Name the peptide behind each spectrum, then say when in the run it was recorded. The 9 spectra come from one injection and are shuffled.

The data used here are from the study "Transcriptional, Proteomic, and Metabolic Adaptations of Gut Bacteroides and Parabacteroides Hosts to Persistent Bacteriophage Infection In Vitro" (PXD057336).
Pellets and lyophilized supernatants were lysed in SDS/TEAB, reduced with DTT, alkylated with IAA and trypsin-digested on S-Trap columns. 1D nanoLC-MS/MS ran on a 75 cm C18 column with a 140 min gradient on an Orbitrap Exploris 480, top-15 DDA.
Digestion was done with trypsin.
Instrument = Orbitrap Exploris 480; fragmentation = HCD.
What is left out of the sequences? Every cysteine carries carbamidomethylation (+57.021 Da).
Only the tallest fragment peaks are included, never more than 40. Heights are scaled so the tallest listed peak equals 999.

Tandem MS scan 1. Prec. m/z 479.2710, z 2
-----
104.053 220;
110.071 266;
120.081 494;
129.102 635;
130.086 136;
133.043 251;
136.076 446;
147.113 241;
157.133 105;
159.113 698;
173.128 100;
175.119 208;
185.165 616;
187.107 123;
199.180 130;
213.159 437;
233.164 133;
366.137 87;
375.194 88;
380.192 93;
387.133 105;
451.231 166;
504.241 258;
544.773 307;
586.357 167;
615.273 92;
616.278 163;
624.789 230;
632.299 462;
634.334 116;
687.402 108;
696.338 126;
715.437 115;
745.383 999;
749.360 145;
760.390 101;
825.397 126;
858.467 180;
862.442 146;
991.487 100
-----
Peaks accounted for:
mz,ion
175.119,y_1+ +R
375.194,y_3+ +AE
504.241,y_4+ +E
632.299,y_5+ +Q
745.383,y_6+ +L
858.467,y_7+ +L
213.159,b_2+ +VL
615.273,y_5-NH3+
185.165,a_2+
Hits:
1. VLLQEAER	99%
Apparently also in the isolation window: SVCPELDKEAMR, 3+, precursor 478.90. Ions: b_2+ 187.107, y_5+ 634.334, y_6+ 749.360, y_7+ 862.442, y_8+ 991.487
tR = 46.4 min

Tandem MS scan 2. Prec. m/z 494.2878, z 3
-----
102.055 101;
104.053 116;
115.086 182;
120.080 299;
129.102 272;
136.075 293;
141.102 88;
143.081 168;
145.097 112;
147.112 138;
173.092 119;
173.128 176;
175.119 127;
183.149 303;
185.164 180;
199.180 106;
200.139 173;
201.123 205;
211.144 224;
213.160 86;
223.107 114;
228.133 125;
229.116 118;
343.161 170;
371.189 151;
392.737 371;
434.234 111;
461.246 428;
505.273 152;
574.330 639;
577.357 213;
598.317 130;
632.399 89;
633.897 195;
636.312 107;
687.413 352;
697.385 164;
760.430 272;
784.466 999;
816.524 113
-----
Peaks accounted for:
mz,ion
175.119,y_1+ +R
461.246,y_4+ +TNA
574.330,y_5+ +I
687.413,y_6+ +L
784.466,y_7+ +P
392.737,y_7++
143.081,b_2+ +AA
371.189,b_4+ +ID
598.317,b_6+ +LN
697.385,b_7+ +V
115.086,a_2+
183.149,internal PL-CO
200.139,internal LN-CO
201.123,internal ID-CO
211.144,internal PL
228.133,internal LN
229.116,internal ID
343.161,internal DLN
Hits:
1. AAIDLNVPLITNAR	99%
tR = 91.6 min

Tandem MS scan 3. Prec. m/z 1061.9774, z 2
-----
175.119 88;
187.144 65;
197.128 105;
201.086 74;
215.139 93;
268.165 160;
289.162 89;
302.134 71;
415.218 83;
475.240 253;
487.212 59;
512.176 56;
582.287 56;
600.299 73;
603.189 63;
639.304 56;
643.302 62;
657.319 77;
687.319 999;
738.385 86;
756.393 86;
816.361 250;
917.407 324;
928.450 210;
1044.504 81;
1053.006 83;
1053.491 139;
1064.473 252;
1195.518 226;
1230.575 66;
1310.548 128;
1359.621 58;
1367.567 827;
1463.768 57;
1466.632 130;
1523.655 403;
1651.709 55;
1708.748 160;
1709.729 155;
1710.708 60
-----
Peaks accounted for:
mz,ion
175.119,y_1+ +R
289.162,y_2+ +N
475.240,y_3+ +W
687.319,y_5+ +PD
816.361,y_6+ +E
917.407,y_7+ +T
1064.473,y_8+ +F
1195.518,y_9+ +M
1310.548,y_10+ +D
1367.567,y_11+ +G
1466.632,y_12+ +V
1523.655,y_13+ +G
1651.709,y_14+ +Q
1708.748,y_15+ +G
215.139,b_2+ +IT
415.218,b_4+ +AE
600.299,b_6+ +GQ
657.319,b_7+ +G
756.393,b_8+ +V
197.128,b_2-H2O+
268.165,b_3-H2O+
582.287,b_6-H2O+
639.304,b_7-H2O+
187.144,a_2+
201.086,internal AE
302.134,internal TAE
Hits:
1. ITAEGQGVGDMFTEPDWNR	99%
tR = 85.4 min

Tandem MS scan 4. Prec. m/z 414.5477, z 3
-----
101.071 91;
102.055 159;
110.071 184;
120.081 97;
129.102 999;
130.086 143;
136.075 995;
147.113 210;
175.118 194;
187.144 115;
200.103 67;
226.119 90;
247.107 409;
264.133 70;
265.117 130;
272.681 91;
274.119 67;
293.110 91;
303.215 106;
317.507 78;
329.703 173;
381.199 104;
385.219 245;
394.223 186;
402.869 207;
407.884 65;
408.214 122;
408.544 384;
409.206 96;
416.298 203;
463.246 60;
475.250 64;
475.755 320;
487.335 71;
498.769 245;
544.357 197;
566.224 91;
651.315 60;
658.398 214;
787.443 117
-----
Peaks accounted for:
mz,ion
175.118,y_1+ +R
303.215,y_2+ +K
416.298,y_3+ +L
487.335,y_4+ +A
544.357,y_5+ +G
272.681,y_5++
658.398,y_6+ +N
329.703,y_6++
787.443,y_7+ +E
394.223,y_7++
475.755,y_8++ +Y
317.507,y_8+++
385.219,y_7-H2O++
274.119,b_2-H2O+
566.224,b_4-H2O+
101.071,a_1+
264.133,a_2+
408.544,p-H2O+++
265.117,internal YE-CO
293.110,internal YE
102.055,imm E
136.075,imm Y
Hits:
1. QYYENGALKR	99%
tR = 37.6 min

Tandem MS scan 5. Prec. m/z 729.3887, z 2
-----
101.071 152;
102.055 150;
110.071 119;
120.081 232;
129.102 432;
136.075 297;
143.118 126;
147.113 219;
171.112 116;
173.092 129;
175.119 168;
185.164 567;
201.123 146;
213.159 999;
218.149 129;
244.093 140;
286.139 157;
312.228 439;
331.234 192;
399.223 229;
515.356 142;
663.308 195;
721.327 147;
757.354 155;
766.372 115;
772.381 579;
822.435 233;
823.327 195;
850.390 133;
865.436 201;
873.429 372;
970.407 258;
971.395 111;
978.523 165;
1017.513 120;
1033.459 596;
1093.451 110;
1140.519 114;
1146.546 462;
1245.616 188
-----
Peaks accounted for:
mz,ion
147.113,y_1+ +K
218.149,y_2+ +A
772.381,y_8+
873.429,y_9+ +T
1033.459,y_10+ +C
1146.546,y_11+ +L
1245.616,y_12+ +V
213.159,b_2+ +VL
312.228,b_3+ +V
129.102,y_1-H2O+
201.123,y_2-NH3+
185.164,a_2+
102.055,imm E
Hits:
1. VLVLCTPDAEAAAK	99%
tR = 76.6 min

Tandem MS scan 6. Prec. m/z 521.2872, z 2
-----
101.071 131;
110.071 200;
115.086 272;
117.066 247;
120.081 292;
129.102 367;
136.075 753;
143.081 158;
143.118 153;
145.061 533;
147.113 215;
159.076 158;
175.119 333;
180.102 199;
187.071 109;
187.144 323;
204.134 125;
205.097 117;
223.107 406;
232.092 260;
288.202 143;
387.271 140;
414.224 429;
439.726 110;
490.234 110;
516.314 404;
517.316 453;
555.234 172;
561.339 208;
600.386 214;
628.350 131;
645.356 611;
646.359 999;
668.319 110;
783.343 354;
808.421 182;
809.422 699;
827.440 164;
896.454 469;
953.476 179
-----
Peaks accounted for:
mz,ion
147.113,y_1+ +K
204.134,y_2+ +G
561.339,y_5+ +PLF
827.440,y_7+ +HE
414.224,y_7++
129.102,y_1-H2O+
809.422,y_7-H2O+
187.144,a_2+
110.071,imm H
120.081,imm F
Hits:
1. TIHEPLFGK	90%
2. TLHEPLFGK	10%
Apparently also in the isolation window: SGSYEEVLR, 2+, precursor 520.25. Ions: b_2+ 145.061, y_1+ 175.119, b_3+ 232.092, y_2+ 288.202, y_3+ 387.271, y_4+ 516.314, y_5+ 645.356, y_6+ 808.421
tR = 49.3 min

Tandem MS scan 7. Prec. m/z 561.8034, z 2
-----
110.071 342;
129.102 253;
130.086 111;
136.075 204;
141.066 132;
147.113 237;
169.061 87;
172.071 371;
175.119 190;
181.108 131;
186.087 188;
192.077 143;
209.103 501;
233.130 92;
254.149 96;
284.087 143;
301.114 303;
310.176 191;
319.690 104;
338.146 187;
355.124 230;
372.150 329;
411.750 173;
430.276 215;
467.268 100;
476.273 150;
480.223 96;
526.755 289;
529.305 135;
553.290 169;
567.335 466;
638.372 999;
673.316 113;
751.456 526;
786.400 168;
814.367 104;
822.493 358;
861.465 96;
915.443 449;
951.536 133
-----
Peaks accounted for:
mz,ion
175.119,y_1+ +R
430.276,y_4+ +AAI
567.335,y_5+ +H
638.372,y_6+ +A
319.690,y_6++
751.456,y_7+ +I
822.493,y_8+ +A
411.750,y_8++
951.536,y_9+ +E
476.273,y_9++
172.071,b_2+ +GN
301.114,b_3+ +E
372.150,b_4+ +A
467.268,y_9-H2O++
284.087,b_3-NH3+
355.124,b_4-NH3+
553.290,p-NH3++
110.071,imm H
Hits:
1. GNEAIAHAAIR	99%
Apparently also in the isolation window: AHEIYAEYK, 2+, precursor 562.27. Ions: y_1+ 147.113, b_2+ 209.103, y_2+ 310.176, b_3+ 338.146, y_5+ 673.316, y_6+ 786.400, b_7+ 814.367, y_7+ 915.443
tR = 39.2 min

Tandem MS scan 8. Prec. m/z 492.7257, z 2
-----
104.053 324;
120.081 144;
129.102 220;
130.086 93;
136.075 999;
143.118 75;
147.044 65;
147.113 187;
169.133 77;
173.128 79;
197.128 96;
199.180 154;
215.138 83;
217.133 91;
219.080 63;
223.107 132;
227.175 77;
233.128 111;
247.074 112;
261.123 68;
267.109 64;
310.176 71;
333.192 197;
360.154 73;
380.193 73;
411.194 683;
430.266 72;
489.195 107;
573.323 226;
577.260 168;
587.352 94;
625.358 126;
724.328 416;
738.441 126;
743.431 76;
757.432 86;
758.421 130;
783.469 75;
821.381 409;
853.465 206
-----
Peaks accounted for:
mz,ion
147.113,y_1+ +K
333.192,y_2+ +W
577.260,y_4+ +DE
724.328,y_5+ +F
821.381,y_6+ +P
411.194,y_6++
261.123,b_2+ +YP
129.102,y_1-H2O+
130.086,y_1-NH3+
233.128,a_2+
380.193,a_3+
360.154,internal PFD
489.195,internal PFDE
120.081,imm F
136.075,imm Y
Hits:
1. YPFDEWK	99%
tR = 68.2 min

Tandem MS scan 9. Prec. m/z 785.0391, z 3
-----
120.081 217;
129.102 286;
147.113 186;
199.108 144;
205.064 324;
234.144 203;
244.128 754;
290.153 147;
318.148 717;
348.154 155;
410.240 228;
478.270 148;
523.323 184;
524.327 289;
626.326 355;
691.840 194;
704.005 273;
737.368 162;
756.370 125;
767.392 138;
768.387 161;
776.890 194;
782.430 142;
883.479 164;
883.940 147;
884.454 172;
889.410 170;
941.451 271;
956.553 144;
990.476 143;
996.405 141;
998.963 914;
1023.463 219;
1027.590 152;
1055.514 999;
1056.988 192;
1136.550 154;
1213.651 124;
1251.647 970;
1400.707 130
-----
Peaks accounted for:
mz,ion
147.113,y_1+ +K
234.144,y_2+ +S
478.270,y_4+ +LM
1023.463,y_9+
1136.550,y_10+ +I
776.890,y_13++ +CKK
883.940,y_15++ +DV
941.451,y_16++ +D
998.963,y_17++ +D
1055.514,y_18++ +I
704.005,y_18+++
244.128,b_3+ +SGV
129.102,y_1-H2O+
Hits:
1. SGVIDDDVCKKIEETADLMSK	90%
tR = 88.9 min